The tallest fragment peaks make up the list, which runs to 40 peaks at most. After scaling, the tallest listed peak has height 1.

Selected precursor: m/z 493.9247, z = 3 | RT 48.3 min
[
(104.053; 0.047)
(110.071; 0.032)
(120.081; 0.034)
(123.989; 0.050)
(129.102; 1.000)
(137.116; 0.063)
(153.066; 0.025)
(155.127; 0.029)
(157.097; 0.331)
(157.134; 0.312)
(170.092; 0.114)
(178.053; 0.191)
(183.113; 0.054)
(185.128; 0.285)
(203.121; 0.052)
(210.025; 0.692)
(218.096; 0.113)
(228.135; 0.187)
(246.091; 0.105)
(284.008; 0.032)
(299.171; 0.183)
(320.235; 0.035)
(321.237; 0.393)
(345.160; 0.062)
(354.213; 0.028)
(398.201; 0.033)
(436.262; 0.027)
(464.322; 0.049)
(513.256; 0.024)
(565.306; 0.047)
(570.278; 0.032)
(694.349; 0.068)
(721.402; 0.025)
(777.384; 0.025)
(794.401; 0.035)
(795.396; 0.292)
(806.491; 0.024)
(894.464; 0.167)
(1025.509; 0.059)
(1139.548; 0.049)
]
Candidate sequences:
1) GVAINMVTEEDK[+8.0142]R[+10.0083] | 99%
Monoisotopic mass: 1478.7518 Da; Mass error: +0.3 ppm; Share of listed intensity explained: 65%; Bonds covered: 11 of 12; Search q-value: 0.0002; Protein's organism: Homo sapiens; Precursor neutral mass: 1478.752 Da; Residues the ladder does not order: G1-V2
Peak labels:
104.053 immonium M
129.102 a2
157.097 b2
185.128 y1
218.096 int NM-CO
228.135 b3
246.091 int NM
299.171 int AIN
321.237 y2
345.160 int NMV
398.201 y6++
436.262 y3
513.256 y8++
565.306 y4
570.278 y9++
694.349 y5
777.384 y6-H2O
795.396 y6
894.464 y7
1025.509 y8
1139.548 y9

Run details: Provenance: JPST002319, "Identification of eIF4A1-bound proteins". The sample was prepared from Homo sapiens. Digestion of the proteins employed trypsin. MS/MS acquired on Q Exactive.